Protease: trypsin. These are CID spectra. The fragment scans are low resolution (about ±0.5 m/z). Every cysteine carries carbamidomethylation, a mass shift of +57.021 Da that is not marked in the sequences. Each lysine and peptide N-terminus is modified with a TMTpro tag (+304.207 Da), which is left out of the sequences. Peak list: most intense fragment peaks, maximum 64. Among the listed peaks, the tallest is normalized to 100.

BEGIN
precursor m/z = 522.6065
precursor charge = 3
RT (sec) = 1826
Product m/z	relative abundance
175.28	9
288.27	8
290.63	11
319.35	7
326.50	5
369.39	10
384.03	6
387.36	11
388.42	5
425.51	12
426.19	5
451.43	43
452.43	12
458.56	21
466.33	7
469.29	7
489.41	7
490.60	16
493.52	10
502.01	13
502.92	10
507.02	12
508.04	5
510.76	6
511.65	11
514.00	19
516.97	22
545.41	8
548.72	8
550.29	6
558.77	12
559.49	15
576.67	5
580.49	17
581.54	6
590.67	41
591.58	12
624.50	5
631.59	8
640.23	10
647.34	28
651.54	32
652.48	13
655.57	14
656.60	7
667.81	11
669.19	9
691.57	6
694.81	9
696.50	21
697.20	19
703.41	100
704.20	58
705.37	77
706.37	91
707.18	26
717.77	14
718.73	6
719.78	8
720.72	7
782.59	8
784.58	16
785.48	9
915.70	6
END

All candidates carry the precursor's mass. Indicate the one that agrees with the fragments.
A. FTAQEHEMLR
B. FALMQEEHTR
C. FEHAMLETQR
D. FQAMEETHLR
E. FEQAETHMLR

FQAMEETHLR, labeled D. b and y ions matched: 8 for A, 3 for B, 7 for C, 14 for D and 7 for E.

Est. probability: 99%
Matched peaks:
y1: 175.28
y2: 288.27
y5-H2O²⁺: 319.35
y6-H2O²⁺: 384.03
y3: 425.51
y7²⁺: 458.56
p-H2O³⁺: 516.97
b2: 580.49
b2 isotope: 581.54
b8²⁺: 640.23
b3: 651.54
b3 isotope: 652.48
y5: 655.57
y5 isotope: 656.60
b9²⁺: 696.50
b4: 782.59
y6: 784.58
y6 isotope: 785.48
y7: 915.70